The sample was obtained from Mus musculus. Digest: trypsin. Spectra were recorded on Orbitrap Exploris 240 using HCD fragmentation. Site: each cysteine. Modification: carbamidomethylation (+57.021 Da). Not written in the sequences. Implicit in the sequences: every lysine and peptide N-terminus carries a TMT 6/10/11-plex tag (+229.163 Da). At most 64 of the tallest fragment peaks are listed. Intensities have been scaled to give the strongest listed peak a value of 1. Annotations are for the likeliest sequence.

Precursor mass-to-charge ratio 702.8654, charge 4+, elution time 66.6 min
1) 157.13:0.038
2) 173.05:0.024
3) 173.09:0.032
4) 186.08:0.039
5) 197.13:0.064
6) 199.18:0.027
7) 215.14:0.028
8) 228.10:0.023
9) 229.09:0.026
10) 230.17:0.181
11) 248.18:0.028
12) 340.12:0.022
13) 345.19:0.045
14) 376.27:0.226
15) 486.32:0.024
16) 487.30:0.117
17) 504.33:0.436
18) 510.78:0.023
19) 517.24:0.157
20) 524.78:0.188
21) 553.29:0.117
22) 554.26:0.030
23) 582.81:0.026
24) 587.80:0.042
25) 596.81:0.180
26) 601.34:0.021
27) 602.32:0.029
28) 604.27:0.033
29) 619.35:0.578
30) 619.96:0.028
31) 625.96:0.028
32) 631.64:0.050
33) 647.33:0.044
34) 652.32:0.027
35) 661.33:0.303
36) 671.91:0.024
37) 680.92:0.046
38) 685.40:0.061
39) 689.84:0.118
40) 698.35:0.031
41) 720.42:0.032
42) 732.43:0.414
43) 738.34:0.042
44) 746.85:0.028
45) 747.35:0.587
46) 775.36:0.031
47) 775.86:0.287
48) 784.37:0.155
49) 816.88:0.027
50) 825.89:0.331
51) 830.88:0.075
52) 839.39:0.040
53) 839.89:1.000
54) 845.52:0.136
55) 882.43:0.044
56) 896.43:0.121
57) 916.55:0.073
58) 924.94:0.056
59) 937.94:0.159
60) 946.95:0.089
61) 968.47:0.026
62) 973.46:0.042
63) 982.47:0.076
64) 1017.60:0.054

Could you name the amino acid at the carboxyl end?
Lysine (K)

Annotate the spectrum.
y1 +K (376.27), y2 +Q (504.33), y3 +D (619.35), y4 +L (732.43), y5 +I (845.52), y6 +A (916.55), y7 +T (1017.60), b1 +D (345.19), b3 +GN[Deamidated] (517.24), b4 +S (604.27), b6^2+ +SK (524.78), b7^2+ +G (553.29), b8^2+ +S (596.81), b9^2+ +E (661.33), b10^2+ +G (689.84), b11^2+ +D (747.35), b12^2+ +G (775.86), b13^2+ +Q (839.89), b14^2+ +I (896.43), b15^2+ +T (946.95), b16^2+ +A (982.47), y2-H2O (486.32), y2-NH3 (487.30), y3-H2O (601.34), y3-NH3 (602.32), b8-H2O^2+ (587.80), b9-H2O^2+ (652.32), b11-H2O^2+ (738.34), b13-H2O^2+ (830.88), b15-H2O^2+ (937.94), b16-H2O^2+ (973.46), internal-GN[Deamidated] (173.05), internal-TA (173.09), internal-GQ (186.08), internal-IT-H2O (197.13), internal-IT (215.14), cleaved tag (230.17)

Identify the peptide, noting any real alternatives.
DGN[Deamidated]SSKGSEGDGQITAILDQK (98%)

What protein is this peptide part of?
Protein RUFY3 (Rufy3, Q9D394), residues 244 to 264.

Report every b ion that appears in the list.
b1, b3, b4, b6, b7, b8, b9, b10, b11, b12, b13, b14, b15 and b16.